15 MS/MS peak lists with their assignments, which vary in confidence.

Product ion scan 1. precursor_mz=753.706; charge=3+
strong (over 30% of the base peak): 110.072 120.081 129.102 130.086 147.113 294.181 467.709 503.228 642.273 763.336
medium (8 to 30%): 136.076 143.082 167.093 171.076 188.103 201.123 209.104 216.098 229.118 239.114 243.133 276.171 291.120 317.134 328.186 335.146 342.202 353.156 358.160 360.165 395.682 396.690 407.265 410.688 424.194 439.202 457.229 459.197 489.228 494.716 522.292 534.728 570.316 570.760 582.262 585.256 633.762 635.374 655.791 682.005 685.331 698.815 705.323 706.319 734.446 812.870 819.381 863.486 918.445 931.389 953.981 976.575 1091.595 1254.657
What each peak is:
| m/z | ion |
|---|---|
| 147.113 | y1 +K |
| 294.181 | y2 +F |
| 407.265 | y3 +I |
| 522.292 | y4 +D |
| 635.374 | y5 +I |
| 734.446 | y6 +V |
| 863.486 | y7 +E |
| 976.575 | y8 +L |
| 1091.595 | y9 +D |
| 1254.657 | y10 +Y |
| 953.981 | y16++ |
| 682.005 | y17+++ +H |
| 216.098 | b2 +NT |
| 353.156 | b3 +H |
| 424.194 | b4 +A |
| 410.688 | b7++ +TTH(cam) |
| 467.709 | b8++ +N |
| 503.228 | b9++ +A |
| 642.273 | b11++ +YD |
| 698.815 | b12++ +L |
| 763.336 | b13++ +E |
| 812.870 | b14++ +V |
| 129.102 | y1-H2O |
| 130.086 | y1-NH3 |
| 276.171 | y2-H2O |
| 335.146 | b3-H2O |
| 459.197 | b8-NH3++ |
| 494.716 | b9-NH3++ |
| 633.762 | b11-NH3++ |
| 188.103 | a2 |
| 201.123 | internal DL-CO |
| 209.104 | internal HA |
| 229.118 | internal DL |
| 239.114 | internal TH |
| 243.133 | internal LE |
| 328.186 | internal VID |
| 342.202 | internal LEV |
| 358.160 | internal DLE |
| 457.229 | internal DLEV |
| 110.072 | imm. H |
| 120.081 | imm. F |
| 136.076 | imm. Y |
Sequences that fit:
1. NTHATTH(cam)NAYDLEVIDIFK (60%)

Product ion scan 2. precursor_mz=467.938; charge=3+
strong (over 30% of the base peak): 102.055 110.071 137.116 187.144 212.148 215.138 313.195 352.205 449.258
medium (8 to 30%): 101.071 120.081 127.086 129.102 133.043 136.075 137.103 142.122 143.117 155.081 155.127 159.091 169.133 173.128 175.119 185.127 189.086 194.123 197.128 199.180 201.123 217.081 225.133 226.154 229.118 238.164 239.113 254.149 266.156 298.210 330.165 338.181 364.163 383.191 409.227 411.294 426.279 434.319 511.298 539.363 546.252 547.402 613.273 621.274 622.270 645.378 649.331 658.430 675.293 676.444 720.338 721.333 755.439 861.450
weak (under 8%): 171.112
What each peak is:
| m/z | ion |
|---|---|
| 155.127 | y1 +K(+8) |
| 434.319 | y3 +LR(+10) |
| 547.402 | y4 +L |
| 676.444 | y5 +E |
| 215.138 | b2 +TL |
| 613.273 | b5 +HTC(cam) |
| 137.116 | y1-H2O |
| 658.430 | y5-H2O |
| 197.128 | b2-H2O |
| 187.144 | a2 |
| 102.055 | imm. E |
| 110.071 | imm. H |
| 133.043 | imm. C(cam) |
Sequences that fit:
1. TLHTC(cam)LELLR(+10)K(+8) (80%)

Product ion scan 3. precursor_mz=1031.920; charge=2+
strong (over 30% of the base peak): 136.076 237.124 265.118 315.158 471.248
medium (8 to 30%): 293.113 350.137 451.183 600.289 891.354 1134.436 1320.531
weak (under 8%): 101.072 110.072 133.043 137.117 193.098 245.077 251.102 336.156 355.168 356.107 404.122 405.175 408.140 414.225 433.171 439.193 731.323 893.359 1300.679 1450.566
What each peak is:
| m/z | ion |
|---|---|
| 315.158 | y2 +C(cam)K(+8) |
| 414.225 | y3 +V |
| 471.248 | y4 +G |
| 600.289 | y5 +E |
| 731.323 | y6 +M |
| 891.354 | y7 +C(cam) |
| 1134.436 | y9 +NE |
| 1320.531 | y11 +SV |
| 265.118 | b2 +TY |
| 336.156 | b3 +A |
| 451.183 | b4 +D |
| 137.117 | y1-H2O |
| 433.171 | b4-H2O |
| 237.124 | a2 |
| 293.113 | internal YE |
| 350.137 | internal YAD |
| 404.122 | internal NEC(cam) |
| 408.140 | internal DYE |
| 133.043 | imm. C(cam) |
| 136.076 | imm. Y |
Sequences that fit:
1. TYADYESVNEC(cam)MEGVC(cam)K(+8) (99%)
Chemical formula: C78[13C]6H127N19[15N]2O33S3 | Calculated mass: 2061.8209 Da | Matched intensity: 88% | Bond coverage: 11 of 16

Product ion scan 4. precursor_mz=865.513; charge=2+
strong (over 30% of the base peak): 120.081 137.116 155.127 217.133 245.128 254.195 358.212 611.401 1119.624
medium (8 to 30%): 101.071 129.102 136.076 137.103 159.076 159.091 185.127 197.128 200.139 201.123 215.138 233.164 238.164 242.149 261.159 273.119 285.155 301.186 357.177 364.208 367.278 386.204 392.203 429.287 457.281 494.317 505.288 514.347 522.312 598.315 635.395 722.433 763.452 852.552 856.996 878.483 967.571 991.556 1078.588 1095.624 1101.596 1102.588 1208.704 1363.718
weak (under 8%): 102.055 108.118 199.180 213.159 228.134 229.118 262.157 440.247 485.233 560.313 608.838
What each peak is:
| m/z | ion |
|---|---|
| 155.127 | y1 +K(+8) |
| 254.195 | y2 +V |
| 367.278 | y3 +L |
| 514.347 | y4 +F |
| 611.401 | y5 +P |
| 967.571 | y8 +DLQ |
| 1095.624 | y9 +Q |
| 1208.704 | y10 +L |
| 238.164 | b2 +K(+8)T |
| 522.312 | b5 +GNI |
| 635.395 | b6 +L |
| 763.452 | b7 +Q |
| 878.483 | b8 +D |
| 991.556 | b9 +L |
| 1119.624 | b10 +Q |
| 560.313 | b10++ |
| 608.838 | b11++ +P |
| 137.116 | y1-H2O |
| 722.433 | y6-NH3 |
| 1078.588 | y9-NH3 |
| 392.203 | b4-NH3 |
| 505.288 | b5-NH3 |
| 1102.588 | b10-NH3 |
| 494.317 | a5 |
| 856.996 | precursor-NH3++ |
| 159.076 | internal TG |
| 200.139 | internal NI-CO |
| 201.123 | internal DL-CO |
| 213.159 | internal LV |
| 217.133 | internal PF-CO |
| 228.134 | internal NI |
| 229.118 | internal DL |
| 233.164 | internal FL-CO |
| 242.149 | internal LQ |
| 245.128 | internal PF |
| 261.159 | internal FL |
| 273.119 | internal TGN |
| 285.155 | internal GNI |
| 357.177 | internal LQD |
| 358.212 | internal PFL |
| 386.204 | internal TGNI |
| 457.281 | internal PFLV |
| 485.233 | internal QDLQ |
| 101.071 | imm. Q |
| 120.081 | imm. F |
Sequences that fit:
1. K(+8)TGNILQDLQPFLVK(+8) (99%)
Chemical formula: C67[13C]12H132N16[15N]4O22 | Calculated mass: 1729.0109 Da | Matched intensity: 84% | Bond coverage: 11 of 14

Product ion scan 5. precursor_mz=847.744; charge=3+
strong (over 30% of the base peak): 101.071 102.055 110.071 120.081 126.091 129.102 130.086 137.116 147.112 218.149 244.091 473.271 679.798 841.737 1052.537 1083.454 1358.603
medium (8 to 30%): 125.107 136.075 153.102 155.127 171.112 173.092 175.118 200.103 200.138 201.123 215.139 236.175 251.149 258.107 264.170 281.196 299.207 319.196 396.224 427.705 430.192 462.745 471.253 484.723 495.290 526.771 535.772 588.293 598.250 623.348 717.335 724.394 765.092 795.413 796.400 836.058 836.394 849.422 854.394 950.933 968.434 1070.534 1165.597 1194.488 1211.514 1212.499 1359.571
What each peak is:
| m/z | ion |
|---|---|
| 147.112 | y1 +K |
| 218.149 | y2 +A |
| 319.196 | y3 +T |
| 473.271 | y5 +GP |
| 588.293 | y6 +D |
| 717.335 | y7 +E |
| 854.394 | y8 +H |
| 427.705 | y8++ |
| 968.434 | y9 +N |
| 484.723 | y9++ |
| 1083.454 | y10 +D |
| 1211.514 | y11 +Q |
| 1358.603 | y12 +F |
| 679.798 | y12++ |
| 950.933 | y17++ |
| 171.112 | b1 +(ac)-K |
| 299.207 | b2 +K |
| 471.253 | b8++ |
| 1070.534 | b9 +E |
| 535.772 | b9++ |
| 129.102 | y1-H2O |
| 130.086 | y1-NH3 |
| 200.138 | y2-H2O |
| 201.123 | y2-NH3 |
| 836.394 | y8-H2O |
| 1194.488 | y11-NH3 |
| 281.196 | b2-H2O |
| 396.224 | b3-H2O |
| 623.348 | b5-H2O |
| 724.394 | b6-H2O |
| 796.400 | b7-NH3 |
| 462.745 | b8-NH3++ |
| 1052.537 | b9-H2O |
| 526.771 | b9-H2O++ |
| 1165.597 | b10-H2O |
| 841.737 | precursor-H2O+++ |
| 173.092 | internal TA |
| 200.103 | internal AQ |
| 244.091 | internal DQ |
| 258.107 | internal QE |
| 430.192 | internal TAQE |
| 101.071 | imm. Q |
| 102.055 | imm. E |
| 110.071 | imm. H |
| 120.081 | imm. F |
Sequences that fit:
1. (ac)-KKDQVTAQEIFQDNHEDGPTAK (50%)
2. K(ac)KDQVTAQEIFQDNHEDGPTAK (20%)
3. KK(ac)DQVTAQEIFQDNHEDGPTAK (15%)
Too few site-determining ions to place the modification firmly.

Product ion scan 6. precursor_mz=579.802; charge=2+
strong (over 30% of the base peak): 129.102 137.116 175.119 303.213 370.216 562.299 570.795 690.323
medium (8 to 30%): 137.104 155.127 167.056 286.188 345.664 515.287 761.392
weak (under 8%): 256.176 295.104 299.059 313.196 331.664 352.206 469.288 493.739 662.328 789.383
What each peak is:
| m/z | ion |
|---|---|
| 155.127 | y1 +K(+8) |
| 256.176 | y2 +T |
| 313.196 | y3 +G |
| 370.216 | y4 +G |
| 469.288 | y5 +V |
| 515.287 | y9++ |
| 690.323 | b5 |
| 345.664 | b5++ |
| 789.383 | b6 +V |
| 137.116 | y1-H2O |
| 352.206 | y4-H2O |
| 493.739 | b9-H2O++ |
| 662.328 | a5 |
| 761.392 | a6 |
| 570.795 | precursor-H2O++ |
Sequences that fit:
1. ER(+10)EQHVGGTK(+8) (99%)
Chemical formula: C34[13C]12H77N11[15N]6O17 | Calculated mass: 1157.5908 Da | Matched intensity: 47% | Bond coverage: 6 of 9

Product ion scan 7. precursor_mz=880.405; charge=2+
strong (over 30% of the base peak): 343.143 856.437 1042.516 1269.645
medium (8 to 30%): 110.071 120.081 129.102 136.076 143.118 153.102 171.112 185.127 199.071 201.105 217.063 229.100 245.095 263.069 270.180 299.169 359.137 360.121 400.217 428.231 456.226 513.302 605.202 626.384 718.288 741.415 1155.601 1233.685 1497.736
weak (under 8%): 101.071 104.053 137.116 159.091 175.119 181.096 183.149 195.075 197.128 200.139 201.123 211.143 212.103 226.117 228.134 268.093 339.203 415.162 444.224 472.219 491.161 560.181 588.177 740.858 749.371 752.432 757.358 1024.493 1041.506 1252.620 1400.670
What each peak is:
| m/z | ion |
|---|---|
| 185.127 | y1 +R(+10) |
| 299.169 | y2 +N |
| 400.217 | y3 +T |
| 513.302 | y4 +I |
| 626.384 | y5 +I |
| 741.415 | y6 +D |
| 856.437 | y7 +D |
| 1042.516 | y8 +W |
| 1155.601 | y9 +I |
| 1269.645 | y10 +N |
| 1497.736 | y12 +PM |
| 749.371 | y12++ |
| 263.069 | b2 +M(ox)D |
| 360.121 | b3 +P |
| 491.161 | b4 +M |
| 605.202 | b5 +N |
| 718.288 | b6 +I |
| 1252.620 | y10-NH3 |
| 740.858 | y12-NH3++ |
| 199.071 | b2-CH4SO |
| 588.177 | b5-NH3 |
| 200.139 | internal NI-CO |
| 201.105 | internal PM-CO |
| 228.134 | internal NI |
| 229.100 | internal PM |
| 343.143 | internal PMN |
| 456.226 | internal PMNI |
| 104.053 | imm. M |
| 159.091 | imm. W |
Sequences that fit:
1. M(ox)DPMNIWDDIITNR(+10) (99%)
Chemical formula: C68[13C]6H116N16[15N]4O25S2 | Calculated mass: 1758.7945 Da | Matched intensity: 64% | Bond coverage: 12 of 13

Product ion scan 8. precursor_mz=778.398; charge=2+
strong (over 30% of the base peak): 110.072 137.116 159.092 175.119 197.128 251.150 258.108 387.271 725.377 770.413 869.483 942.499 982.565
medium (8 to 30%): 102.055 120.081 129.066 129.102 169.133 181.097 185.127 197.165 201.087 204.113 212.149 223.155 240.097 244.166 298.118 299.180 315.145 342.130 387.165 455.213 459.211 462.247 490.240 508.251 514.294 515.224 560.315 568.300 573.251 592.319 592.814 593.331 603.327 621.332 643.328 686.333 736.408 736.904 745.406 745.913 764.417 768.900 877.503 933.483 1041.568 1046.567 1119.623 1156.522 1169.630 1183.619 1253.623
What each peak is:
| m/z | ion |
|---|---|
| 185.127 | y1 +R(+10) |
| 643.328 | y5 |
| 942.499 | y7 +YK(+8) |
| 1041.568 | y8 +V |
| 1169.630 | y9 +Q |
| 201.087 | b2 +AE |
| 387.165 | b3 +W |
| 515.224 | b4 +Q |
| 686.333 | b11++ |
| 102.055 | imm. E |
| 159.092 | imm. W |
Sequences that fit:
1. AEWQVYK(+8)EEISR(+10) (80%)

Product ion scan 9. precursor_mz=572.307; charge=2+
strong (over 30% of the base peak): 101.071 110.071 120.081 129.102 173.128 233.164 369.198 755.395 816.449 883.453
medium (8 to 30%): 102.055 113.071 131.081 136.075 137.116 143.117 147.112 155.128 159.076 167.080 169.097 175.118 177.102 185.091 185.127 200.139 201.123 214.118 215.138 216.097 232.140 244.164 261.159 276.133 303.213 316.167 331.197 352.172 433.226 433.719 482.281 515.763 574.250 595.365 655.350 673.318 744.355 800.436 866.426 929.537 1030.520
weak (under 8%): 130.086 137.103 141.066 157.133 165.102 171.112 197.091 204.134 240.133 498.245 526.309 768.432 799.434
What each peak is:
| m/z | ion |
|---|---|
| 175.118 | y1 +R |
| 369.198 | y2 +H(cam) |
| 482.281 | y3 +L |
| 595.365 | y4 +L |
| 755.395 | y5 +C(cam) |
| 883.453 | y6 +Q |
| 1030.520 | y7 +F |
| 515.763 | y7++ |
| 261.159 | b2 +LF |
| 352.172 | y2-NH3 |
| 866.426 | y6-NH3 |
| 433.719 | y6-NH3++ |
| 233.164 | a2 |
| 101.071 | imm. Q |
| 110.071 | imm. H |
| 120.081 | imm. F |
Sequences that fit:
1. LFQC(cam)LLH(cam)R (75%)

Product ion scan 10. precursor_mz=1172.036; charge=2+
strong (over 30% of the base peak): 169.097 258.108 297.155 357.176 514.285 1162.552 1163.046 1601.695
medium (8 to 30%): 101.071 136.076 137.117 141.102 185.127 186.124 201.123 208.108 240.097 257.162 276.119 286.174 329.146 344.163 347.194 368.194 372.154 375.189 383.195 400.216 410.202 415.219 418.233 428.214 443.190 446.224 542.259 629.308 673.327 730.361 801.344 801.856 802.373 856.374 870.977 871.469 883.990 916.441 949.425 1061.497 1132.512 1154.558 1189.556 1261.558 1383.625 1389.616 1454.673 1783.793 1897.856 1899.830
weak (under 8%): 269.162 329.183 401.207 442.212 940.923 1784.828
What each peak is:
| m/z | ion |
|---|---|
| 185.127 | y1 +R(+10) |
| 286.174 | y2 +T |
| 415.219 | y3 +E |
| 514.285 | y4 +V |
| 629.308 | y5 +D |
| 730.361 | y6 +T |
| 916.441 | y7 +W |
| 1132.512 | y9 +SE |
| 1261.558 | y10 +E |
| 1389.616 | y12 +GA |
| 1601.695 | y14 +PD |
| 801.344 | y14++ |
| 1897.856 | y17 +PAQ |
| 949.425 | y17++ |
| 276.119 | b3 +SST |
| 375.189 | b4 +V |
| 446.224 | b5 +A |
| 856.374 | y15-H2O++ |
| 940.923 | y17-NH3++ |
| 258.108 | b3-H2O |
| 357.176 | b4-H2O |
| 428.214 | b5-H2O |
| 347.194 | a4 |
| 418.233 | a5 |
| 141.102 | internal AP-CO |
| 169.097 | internal AP |
| 201.123 | internal TV |
| 297.155 | internal PAQ |
| 368.194 | internal APAQ |
| 101.071 | imm. Q |
Sequences that fit:
1. SSTVAPAQPDGAESEWTDVETR(+10) (99%)
Chemical formula: C91[13C]6H149N23[15N]4O40 | Calculated mass: 2342.0538 Da | Matched intensity: 58% | Bond coverage: 14 of 21

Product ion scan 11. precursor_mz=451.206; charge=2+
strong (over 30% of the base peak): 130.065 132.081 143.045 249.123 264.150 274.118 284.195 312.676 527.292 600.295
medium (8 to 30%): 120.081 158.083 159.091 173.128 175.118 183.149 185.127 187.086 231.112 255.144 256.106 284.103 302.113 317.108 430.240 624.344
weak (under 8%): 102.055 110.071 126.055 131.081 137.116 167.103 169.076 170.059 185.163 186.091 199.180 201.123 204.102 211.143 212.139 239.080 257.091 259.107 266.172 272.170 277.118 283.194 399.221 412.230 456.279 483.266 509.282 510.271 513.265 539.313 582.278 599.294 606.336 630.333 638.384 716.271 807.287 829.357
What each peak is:
| m/z | ion |
|---|---|
| 185.127 | y1 +R(+10) |
| 284.195 | y2 +V |
| 399.221 | y3 +D |
| 513.265 | y4 +N |
| 600.295 | y5 +S |
| 302.113 | b2 +DW |
| 284.103 | b2-H2O |
| 274.118 | a2 |
| 317.108 | internal SND |
| 159.091 | imm. W |
Sequences that fit:
1. DWSNDVR(+10) (99%)
Chemical formula: C31[13C]6H54N8[15N]4O14 | Calculated mass: 900.3965 Da | Matched intensity: 33% | Bond coverage: 5 of 6

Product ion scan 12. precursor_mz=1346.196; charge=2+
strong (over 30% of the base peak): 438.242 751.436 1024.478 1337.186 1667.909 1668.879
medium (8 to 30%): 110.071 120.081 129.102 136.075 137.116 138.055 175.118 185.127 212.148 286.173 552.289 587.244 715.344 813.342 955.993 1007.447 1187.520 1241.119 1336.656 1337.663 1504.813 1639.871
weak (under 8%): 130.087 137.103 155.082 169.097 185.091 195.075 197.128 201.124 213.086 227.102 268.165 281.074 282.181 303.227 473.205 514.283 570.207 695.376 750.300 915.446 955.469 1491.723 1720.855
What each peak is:
| m/z | ion |
|---|---|
| 212.148 | y2 +GK(+8) |
| 438.242 | y4 +PE |
| 552.289 | y5 +N |
| 715.344 | y6 +Y |
| 1024.478 | y9 +PPD |
| 751.436 | b7 |
| 1667.909 | b14 |
| 137.116 | y1-H2O |
| 813.342 | y7-NH3 |
| 1007.447 | y9-NH3 |
| 1337.186 | precursor-H2O++ |
| 1337.663 | precursor-NH3++ |
| 185.091 | internal PD-CO |
| 201.124 | internal SL |
| 213.086 | internal PD |
| 227.102 | internal PE |
| 473.205 | internal YPPD |
| 587.244 | internal PPDYN |
| 120.081 | imm. F |
| 136.075 | imm. Y |
Sequences that fit:
1. R(+10)LGSLVDEFK(+8)ELVYPPDYNPEGK(+8) (90%)
Chemical formula: C104[13C]18H185N21[15N]8O38 | Calculated mass: 2690.3802 Da | Matched intensity: 58% | Bond coverage: 6 of 22

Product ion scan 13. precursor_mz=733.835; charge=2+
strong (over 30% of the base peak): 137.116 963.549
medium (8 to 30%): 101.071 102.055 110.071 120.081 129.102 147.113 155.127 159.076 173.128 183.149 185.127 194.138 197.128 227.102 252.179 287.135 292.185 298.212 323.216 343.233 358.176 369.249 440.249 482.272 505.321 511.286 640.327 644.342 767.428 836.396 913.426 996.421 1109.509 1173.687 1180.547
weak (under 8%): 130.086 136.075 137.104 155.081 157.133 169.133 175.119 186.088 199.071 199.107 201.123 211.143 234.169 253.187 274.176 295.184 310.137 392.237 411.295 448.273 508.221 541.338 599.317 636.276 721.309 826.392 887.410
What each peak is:
| m/z | ion |
|---|---|
| 185.127 | y1 +R(+10) |
| 508.221 | y3 +C(cam)Y |
| 636.276 | y4 +Q |
| 836.396 | y6 +SL |
| 996.421 | y7 +C(cam) |
| 1109.509 | y8 +L |
| 1180.547 | y9 +A |
| 159.076 | b2 +TG |
| 287.135 | b3 +Q |
| 358.176 | b4 +A |
| 101.071 | imm. Q |
| 136.075 | imm. Y |
Sequences that fit:
1. TGQALC(cam)SLQC(cam)YR(+10) (90%)
Chemical formula: C53[13C]6H97N15[15N]4O20S2 | Calculated mass: 1465.6681 Da | Matched intensity: 20% | Bond coverage: 8 of 11

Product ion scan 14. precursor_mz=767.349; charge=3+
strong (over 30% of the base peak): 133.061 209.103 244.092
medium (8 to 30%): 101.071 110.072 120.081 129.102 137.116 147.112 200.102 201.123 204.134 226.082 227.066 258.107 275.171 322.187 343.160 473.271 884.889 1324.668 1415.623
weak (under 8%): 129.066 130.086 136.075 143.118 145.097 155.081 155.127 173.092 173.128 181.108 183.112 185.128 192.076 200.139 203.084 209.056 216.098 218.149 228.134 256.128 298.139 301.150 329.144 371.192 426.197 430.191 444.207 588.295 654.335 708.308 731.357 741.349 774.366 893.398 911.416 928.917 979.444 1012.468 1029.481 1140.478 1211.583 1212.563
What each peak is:
| m/z | ion |
|---|---|
| 147.112 | y1 +K |
| 218.149 | y2 +A |
| 473.271 | y5 +GPT |
| 588.295 | y6 +D |
| 774.366 | y7 +E(cam) |
| 911.416 | y8 +H |
| 1140.478 | y10 +DN |
| 1415.623 | y12 +FQ |
| 708.308 | y12++ |
| 893.398 | y15++ +QEI |
| 928.917 | y16++ +A |
| 979.444 | y17++ +T |
| 244.092 | b2 +DQ |
| 343.160 | b3 +V |
| 444.207 | b4 +T |
| 129.102 | y1-H2O |
| 130.086 | y1-NH3 |
| 200.139 | y2-H2O |
| 201.123 | y2-NH3 |
| 228.134 | y5-H2O++ |
| 884.889 | y15-NH3++ |
| 226.082 | b2-H2O |
| 227.066 | b2-NH3 |
| 426.197 | b4-H2O |
| 216.098 | a2 |
| 145.097 | internal TA-CO |
| 155.081 | internal GP |
| 173.092 | internal TA |
| 200.102 | internal AQ |
| 256.128 | internal GPT |
| 258.107 | internal QE |
| 301.150 | internal TAQ |
| 329.144 | internal AQE |
| 371.192 | internal QEI |
| 430.191 | internal TAQE |
| 101.071 | imm. Q |
| 110.072 | imm. H |
| 120.081 | imm. F |
Sequences that fit:
1. DQVTAQEIFQDNHE(cam)DGPTAK (70%)
2. DQVTAQEIFQDNH(cam)EDGPTAK (10%)
3. DQVTAQEIFQDNHED(cam)GPTAK (5%)
Too few site-determining ions to place the modification firmly.

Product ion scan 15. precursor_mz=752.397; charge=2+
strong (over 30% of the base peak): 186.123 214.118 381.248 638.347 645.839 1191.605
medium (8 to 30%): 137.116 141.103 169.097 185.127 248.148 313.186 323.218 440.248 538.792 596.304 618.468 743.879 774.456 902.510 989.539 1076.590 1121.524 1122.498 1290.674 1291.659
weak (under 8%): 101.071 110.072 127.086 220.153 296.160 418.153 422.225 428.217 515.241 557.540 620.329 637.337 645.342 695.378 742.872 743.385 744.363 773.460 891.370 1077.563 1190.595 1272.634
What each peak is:
| m/z | ion |
|---|---|
| 185.127 | y1 +R(+10) |
| 440.248 | y4 +PSA |
| 638.347 | y6 +PT |
| 774.456 | y7 +K(+8) |
| 902.510 | y8 +Q |
| 989.539 | y9 +S |
| 1076.590 | y10 +S |
| 538.792 | y10++ |
| 1191.605 | y11 +D |
| 596.304 | y11++ |
| 1290.674 | y12 +V |
| 645.839 | y12++ |
| 695.378 | y13++ +V |
| 214.118 | b2 +NV |
| 313.186 | b3 +V |
| 428.217 | b4 +D |
| 515.241 | b5 +S |
| 620.329 | y6-H2O |
| 296.160 | b3-NH3 |
| 186.123 | a2 |
| 743.385 | precursor-H2O++ |
| 743.879 | precursor-NH3++ |
| 418.153 | internal DSSQ |
| 101.071 | imm. Q |
Sequences that fit:
1. NVVDSSQK(+8)PTPSAR(+10) (99%)
Chemical formula: C49[13C]12H104N14[15N]6O23 | Calculated mass: 1502.7808 Da | Matched intensity: 75% | Bond coverage: 10 of 13

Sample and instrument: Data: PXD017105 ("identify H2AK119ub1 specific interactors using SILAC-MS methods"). The analysed material came from Homo sapiens. The study seeks nuclear proteins that bind specifically to nucleosomes carrying H2A lysine 119 monoubiquitination. Immobilised unmodified H2A or H2AK119ub1 mononucleosomes were incubated with SILAC light or heavy 293T nuclear extracts, and the pull-downs were combined and analysed in forward and label-swapped reverse experiments, each in duplicate. Experimental condition: strain: HEK293T; material: nuclear extract pull-down; extract: mononucleosome pull-down, in-gel digest; bait: H2AK119ub1 mononucleosome and unmodified H2A mononucleosome mixed. The protease used was trypsin. Instrument: Q Exactive (fragmentation by HCD).